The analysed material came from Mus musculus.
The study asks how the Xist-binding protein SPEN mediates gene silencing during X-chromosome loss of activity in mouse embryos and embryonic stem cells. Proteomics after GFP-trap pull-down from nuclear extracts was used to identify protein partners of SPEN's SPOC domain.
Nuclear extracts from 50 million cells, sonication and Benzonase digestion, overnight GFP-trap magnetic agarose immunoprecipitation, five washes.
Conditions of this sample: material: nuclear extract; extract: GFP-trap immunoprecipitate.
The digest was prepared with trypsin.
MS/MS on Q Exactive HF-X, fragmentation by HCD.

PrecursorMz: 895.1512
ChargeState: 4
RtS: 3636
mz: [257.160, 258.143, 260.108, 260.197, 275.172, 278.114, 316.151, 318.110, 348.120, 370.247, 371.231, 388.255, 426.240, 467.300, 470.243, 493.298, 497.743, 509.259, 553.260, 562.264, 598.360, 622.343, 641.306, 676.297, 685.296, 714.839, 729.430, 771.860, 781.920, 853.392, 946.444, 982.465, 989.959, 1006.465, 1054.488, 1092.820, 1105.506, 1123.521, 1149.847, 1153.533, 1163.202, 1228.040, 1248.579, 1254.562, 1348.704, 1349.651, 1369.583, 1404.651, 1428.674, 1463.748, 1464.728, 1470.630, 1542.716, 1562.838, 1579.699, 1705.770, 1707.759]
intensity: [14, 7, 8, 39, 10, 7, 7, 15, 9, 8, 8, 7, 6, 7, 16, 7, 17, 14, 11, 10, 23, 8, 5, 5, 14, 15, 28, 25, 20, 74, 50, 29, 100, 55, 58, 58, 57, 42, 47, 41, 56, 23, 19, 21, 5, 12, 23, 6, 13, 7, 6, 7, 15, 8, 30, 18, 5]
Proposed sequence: MGESSLRNFTMDTESSVYNFEGEDYREKQK [good]
Precursor error: -0.5 ppm | Explained intensity: 52% | Cleavages seen: 13 of 29 | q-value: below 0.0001 | Source protein: SWI/SNF-related matrix-associated actin-dependent regulator of chromatin subfamily A member 5 (Smarca5, Q91ZW3) | Protein positions: 694-723 | Species: Mus musculus | Neutral mass: 3576.576 Da | Order not shown by the fragments: M1-E3, S4-T10, S16-V17, E21-D24, Y25-K28, Q29-K30
Peak identities: 989.959: y16^2+, 853.392: y13^2+, 1054.488: y17^2+, 1105.506: b10-18, 946.444: y15^2+, 1123.521: b10, 771.860: y12^2+, 1369.583: b12, 1228.040: y20^2+, 1254.562: b11, 1705.770: y13, 1542.716: y12, 318.110: b3, 714.839: y11^2+, 685.296: b12^2+, 257.160: y2-18, 1428.674: y11, 553.260: b10-18^2+, 562.264: b10^2+, 275.172: y2, 348.120: int(TMD), 258.143: y2-17, 278.114: int(YN), 1470.630: b13, 426.240: y6^2+, 676.297: b12-18^2+, 641.306: y10^2+